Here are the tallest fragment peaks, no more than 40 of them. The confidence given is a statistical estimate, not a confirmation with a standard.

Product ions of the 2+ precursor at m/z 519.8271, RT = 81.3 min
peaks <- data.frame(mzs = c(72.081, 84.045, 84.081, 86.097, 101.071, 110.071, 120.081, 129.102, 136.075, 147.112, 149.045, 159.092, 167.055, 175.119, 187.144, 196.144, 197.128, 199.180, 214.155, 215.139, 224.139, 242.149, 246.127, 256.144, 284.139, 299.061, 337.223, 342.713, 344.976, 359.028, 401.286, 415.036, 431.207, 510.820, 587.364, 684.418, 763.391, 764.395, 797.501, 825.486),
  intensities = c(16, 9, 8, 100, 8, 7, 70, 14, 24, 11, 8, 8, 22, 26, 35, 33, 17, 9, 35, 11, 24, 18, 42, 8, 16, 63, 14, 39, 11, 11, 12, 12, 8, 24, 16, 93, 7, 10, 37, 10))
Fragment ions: immonium Q-NH3 at 84.045; immonium L/I at 86.097; a1 at 101.071; immonium W at 159.092; y1 at 175.119; a2 at 214.155; b2-H2O at 224.139; b2 at 242.149; int(PW-CO) at 256.144; int(PW) at 284.139; b3-H2O at 337.223; y5++ at 342.713; y3 at 401.286; parent-H2O++ at 510.820; y4 at 587.364; y5 at 684.418; y6 at 797.501
Match: QILPWIIR
Confidence: 0.99
Modifications: none | Calculated mass: 1037.6386 Da | Precursor mass error: +1.0 ppm | Bonds covered: 5 of 7 | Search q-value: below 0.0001 | Residues whose order the peaks leave open: Q1-I2

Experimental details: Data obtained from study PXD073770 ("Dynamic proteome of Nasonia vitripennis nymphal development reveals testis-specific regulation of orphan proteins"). The sample comes from Nasonia vitripennis. Proteolysis: trypsin. For these measurements the instrument was Q Exactive HF.